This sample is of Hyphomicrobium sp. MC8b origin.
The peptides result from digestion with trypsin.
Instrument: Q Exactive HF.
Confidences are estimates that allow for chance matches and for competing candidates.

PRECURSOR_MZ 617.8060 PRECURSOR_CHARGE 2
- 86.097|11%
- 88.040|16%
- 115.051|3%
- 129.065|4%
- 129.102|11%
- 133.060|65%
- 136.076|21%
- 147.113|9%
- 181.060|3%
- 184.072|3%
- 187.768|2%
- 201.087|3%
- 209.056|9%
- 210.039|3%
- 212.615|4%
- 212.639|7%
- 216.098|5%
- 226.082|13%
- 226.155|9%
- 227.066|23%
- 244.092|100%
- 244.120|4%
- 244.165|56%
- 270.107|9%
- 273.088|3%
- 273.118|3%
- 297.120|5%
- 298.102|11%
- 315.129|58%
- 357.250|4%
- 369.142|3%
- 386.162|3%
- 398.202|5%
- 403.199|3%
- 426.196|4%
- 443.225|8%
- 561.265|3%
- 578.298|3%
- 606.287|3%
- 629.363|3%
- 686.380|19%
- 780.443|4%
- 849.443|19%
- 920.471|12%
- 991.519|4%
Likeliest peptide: DQAAYGTGNLPK (0.98)
Chemical formula: C53H83N15O19
Calculated mass: 1233.5990 Da
Mass error: -1.2 ppm
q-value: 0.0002
Protein match: Serine--tRNA ligase (serS, A0A1I7NEF1)
Order not fixed by the main ion series: D1-Q2, T7-N9
Fragment assignments:
m/z 86.097: Imm-L/I
m/z 88.040: a1
m/z 129.102: y1-H2O
m/z 136.076: Imm-Y
m/z 147.113: y1
m/z 216.098: a2
m/z 226.082: b2-H2O
m/z 226.155: y2-H2O
m/z 227.066: b2-NH3
m/z 244.092: b2
m/z 244.165: y2
m/z 273.118: TGN internal
m/z 297.120: b3-H2O
m/z 298.102: b3-NH3
m/z 315.129: b3
m/z 357.250: y3
m/z 369.142: b4-NH3
m/z 386.162: b4
m/z 629.363: y6
m/z 686.380: y7
m/z 849.443: y8
m/z 920.471: y9
m/z 991.519: y10